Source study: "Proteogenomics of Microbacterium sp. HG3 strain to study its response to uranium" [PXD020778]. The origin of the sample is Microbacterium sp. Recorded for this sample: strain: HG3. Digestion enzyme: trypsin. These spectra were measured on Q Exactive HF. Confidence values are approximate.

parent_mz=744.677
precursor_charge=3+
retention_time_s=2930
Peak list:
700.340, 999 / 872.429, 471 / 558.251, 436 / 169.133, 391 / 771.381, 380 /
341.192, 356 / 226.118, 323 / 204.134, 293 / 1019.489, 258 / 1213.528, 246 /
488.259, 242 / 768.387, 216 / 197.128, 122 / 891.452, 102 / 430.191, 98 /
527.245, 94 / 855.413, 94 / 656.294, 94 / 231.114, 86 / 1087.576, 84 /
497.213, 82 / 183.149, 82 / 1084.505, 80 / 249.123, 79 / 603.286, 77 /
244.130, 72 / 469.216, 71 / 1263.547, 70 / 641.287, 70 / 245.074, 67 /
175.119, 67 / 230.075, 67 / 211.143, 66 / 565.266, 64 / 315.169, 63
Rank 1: DKGEGAPLSGGDEFTAPDFHGK (confidence 0.99)
Elemental formula: C97H142N26O35; Intensity explained: 81%; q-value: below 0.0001
Fragment annotation: 183.149 is int. PL-CO | 204.134 is y2 | 211.143 is int. PL | 226.118 is b2-H2O | 230.075 is int. GGD | 231.114 is int. FT-H2O | 244.130 is b2 | 245.074 is int. DE | 249.123 is int. FT | 341.192 is y3 | 430.191 is b4 | 488.259 is y4 | 497.213 is int. PDFH | 527.245 is int. PLSGGD | 558.251 is b6 | 603.286 is y5 | 700.340 is y6 | 768.387 is b8 | 771.381 is y7 | 855.413 is b9 | 872.429 is y8 | 1019.489 is y9 | 1213.528 is b13 | 1263.547 is y11